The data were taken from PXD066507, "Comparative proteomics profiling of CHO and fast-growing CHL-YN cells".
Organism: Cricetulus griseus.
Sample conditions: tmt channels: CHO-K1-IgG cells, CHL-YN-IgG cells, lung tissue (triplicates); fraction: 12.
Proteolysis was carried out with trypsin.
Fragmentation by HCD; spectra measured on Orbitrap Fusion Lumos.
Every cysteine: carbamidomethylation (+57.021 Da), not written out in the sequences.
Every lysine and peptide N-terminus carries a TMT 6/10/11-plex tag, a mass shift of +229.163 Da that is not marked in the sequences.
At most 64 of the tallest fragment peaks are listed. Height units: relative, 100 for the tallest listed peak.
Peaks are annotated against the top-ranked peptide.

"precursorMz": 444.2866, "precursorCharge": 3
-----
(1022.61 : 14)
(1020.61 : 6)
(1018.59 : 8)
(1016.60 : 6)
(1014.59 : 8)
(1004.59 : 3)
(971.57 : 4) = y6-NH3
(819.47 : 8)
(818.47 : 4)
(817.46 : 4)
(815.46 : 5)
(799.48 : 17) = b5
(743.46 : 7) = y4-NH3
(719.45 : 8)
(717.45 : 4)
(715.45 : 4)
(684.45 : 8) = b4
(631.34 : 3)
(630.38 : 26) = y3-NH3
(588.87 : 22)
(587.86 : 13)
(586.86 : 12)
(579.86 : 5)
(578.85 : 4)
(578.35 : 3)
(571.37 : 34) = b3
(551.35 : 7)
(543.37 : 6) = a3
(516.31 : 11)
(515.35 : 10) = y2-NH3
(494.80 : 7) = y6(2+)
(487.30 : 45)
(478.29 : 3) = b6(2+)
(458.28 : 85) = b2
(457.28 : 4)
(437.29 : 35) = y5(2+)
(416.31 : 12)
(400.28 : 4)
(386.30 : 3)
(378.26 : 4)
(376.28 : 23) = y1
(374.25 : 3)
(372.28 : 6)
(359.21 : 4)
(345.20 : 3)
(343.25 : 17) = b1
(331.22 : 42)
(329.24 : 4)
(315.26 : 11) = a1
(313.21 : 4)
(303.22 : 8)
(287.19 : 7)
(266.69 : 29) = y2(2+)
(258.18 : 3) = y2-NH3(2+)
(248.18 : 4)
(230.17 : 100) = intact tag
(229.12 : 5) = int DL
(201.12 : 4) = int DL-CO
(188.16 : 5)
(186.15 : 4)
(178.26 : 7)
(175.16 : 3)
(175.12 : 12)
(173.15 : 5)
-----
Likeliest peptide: IDLLDRK
Assignment confidence: 99%